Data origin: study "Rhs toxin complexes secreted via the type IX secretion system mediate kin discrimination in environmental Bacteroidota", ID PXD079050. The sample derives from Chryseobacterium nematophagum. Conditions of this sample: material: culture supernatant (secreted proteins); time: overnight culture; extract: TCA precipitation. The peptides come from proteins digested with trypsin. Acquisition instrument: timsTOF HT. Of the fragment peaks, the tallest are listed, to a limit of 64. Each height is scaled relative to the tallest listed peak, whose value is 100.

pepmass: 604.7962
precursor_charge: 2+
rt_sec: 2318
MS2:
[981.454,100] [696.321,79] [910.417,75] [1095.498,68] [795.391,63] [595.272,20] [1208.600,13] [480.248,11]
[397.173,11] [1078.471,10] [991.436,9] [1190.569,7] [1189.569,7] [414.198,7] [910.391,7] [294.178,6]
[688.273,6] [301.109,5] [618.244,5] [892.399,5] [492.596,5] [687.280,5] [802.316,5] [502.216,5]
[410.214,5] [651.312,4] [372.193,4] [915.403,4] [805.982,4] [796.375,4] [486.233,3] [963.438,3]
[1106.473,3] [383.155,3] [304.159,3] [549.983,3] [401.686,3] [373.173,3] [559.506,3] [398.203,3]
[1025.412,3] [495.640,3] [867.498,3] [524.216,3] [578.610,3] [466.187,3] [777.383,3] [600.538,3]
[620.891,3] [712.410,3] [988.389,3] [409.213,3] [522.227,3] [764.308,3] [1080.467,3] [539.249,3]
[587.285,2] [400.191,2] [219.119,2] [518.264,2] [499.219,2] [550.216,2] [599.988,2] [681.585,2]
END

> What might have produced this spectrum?
INADVTDADFK
Posterior probability: 99%
Could also be: none close

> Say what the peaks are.
981.454 y9
696.321 y6
910.417 y8
1095.498 y10
795.391 y7
595.272 y5
480.248 y4
397.173 b4-17
1078.471 y10-17
414.198 b4
294.178 y2
892.399 y8-18
915.403 b9
963.438 y9-18
398.203 y7(2+)
777.383 y7-18
409.213 y3
539.249 y10-18(2+)

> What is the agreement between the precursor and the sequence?
Referenced to the computed m/z of 604.7933, the error is +4.8 ppm.